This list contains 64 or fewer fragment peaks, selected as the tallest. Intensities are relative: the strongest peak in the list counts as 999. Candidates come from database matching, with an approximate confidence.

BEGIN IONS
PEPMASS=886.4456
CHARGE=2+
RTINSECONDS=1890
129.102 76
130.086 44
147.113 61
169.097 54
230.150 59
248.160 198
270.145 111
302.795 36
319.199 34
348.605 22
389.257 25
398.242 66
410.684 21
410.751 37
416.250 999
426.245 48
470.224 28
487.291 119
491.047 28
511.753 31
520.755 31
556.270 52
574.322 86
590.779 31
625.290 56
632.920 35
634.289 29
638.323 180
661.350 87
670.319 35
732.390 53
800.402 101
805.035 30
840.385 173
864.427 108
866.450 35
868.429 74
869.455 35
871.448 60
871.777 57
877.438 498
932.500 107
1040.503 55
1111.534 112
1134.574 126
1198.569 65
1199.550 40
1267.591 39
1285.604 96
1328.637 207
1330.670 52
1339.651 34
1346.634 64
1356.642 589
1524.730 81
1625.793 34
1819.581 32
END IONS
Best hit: ATPRPDSN[Deamidated]SLASSAPATK
Assignment confidence: 98%
Modifications: deamidation on N8 | Calculated mass: 1770.8748 Da | Matched intensity: 86% | Bonds covered: 14 of 17 | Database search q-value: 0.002 | From protein: Treacle protein (Tcof1, O08784) | Residues: 1065-1082 | Neutral mass: 1770.877 Da
Annotated peaks: 147.113 y1 +K, 248.160 y2 +T, 319.199 y3 +A, 416.250 y4 +P, 487.291 y5 +A, 574.322 y6 +S, 661.350 y7 +S, 732.390 y8 +A, 932.500 y10 +SL, 1134.574 y12 +SN[Deamidated], 625.290 y13(2+) +D, 1346.634 y14 +P, 800.402 y16(2+) +PR, 270.145 b3 +ATP, 426.245 b4 +R, 638.323 b6 +PD, 840.385 b8 +SN[Deamidated], 1040.503 b10 +SL, 520.755 b10(2+), 1111.534 b11 +A, 556.270 b11(2+), 1198.569 b12 +S, 1285.604 b13 +S, 1356.642 b14 +A, 1524.730 b16 +PA, 1625.793 b17 +T, 129.102 y1-H2O, 130.086 y1-NH3, 230.150 y2-H2O, 398.242 y4-H2O, 1328.637 y14-H2O, 511.753 b10-H2O(2+), 590.779 b12-H2O(2+), 1267.591 b13-H2O, 634.289 b13-H2O(2+), 670.319 b14-NH3(2+), 877.438 p-H2O(2+), 169.097 internal-AP

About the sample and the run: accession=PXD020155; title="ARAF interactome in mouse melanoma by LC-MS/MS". The origin of the sample is Mus musculus. The sample was digested using trypsin. MS instrument: Q Exactive HF-X | fragmentation: HCD.